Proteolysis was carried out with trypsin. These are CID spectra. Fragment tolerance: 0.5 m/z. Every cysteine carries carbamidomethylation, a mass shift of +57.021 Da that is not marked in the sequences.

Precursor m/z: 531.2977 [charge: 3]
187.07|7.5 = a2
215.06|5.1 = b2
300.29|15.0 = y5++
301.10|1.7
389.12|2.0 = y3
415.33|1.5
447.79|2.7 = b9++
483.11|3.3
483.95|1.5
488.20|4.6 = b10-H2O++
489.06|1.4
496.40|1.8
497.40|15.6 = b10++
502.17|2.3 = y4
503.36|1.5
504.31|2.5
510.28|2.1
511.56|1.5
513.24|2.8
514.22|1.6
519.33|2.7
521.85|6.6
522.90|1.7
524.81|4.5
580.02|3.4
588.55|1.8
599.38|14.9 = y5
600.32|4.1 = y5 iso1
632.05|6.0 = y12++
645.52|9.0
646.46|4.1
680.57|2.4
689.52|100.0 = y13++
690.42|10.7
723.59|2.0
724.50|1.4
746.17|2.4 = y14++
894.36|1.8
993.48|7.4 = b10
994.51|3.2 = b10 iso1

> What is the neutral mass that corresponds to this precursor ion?
Subtract 1.00728 from the m/z and multiply the result by 3: 1590.871 Da.

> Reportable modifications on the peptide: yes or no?
No modification to report.

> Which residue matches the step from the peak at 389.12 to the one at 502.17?
Spacing 113.05 -> leucine or isoleucine (L/I), residue mass 113.08.

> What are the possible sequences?
TLDSGIHGLVPLVDR (near certain)

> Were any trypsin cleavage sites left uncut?
None were missed.

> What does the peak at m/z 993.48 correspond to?
Assignment for m/z 993.48: b10, i.e. the first 10 residues (TLDSGIHGLV), charge 1+.

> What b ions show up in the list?
b2, b9 and b10.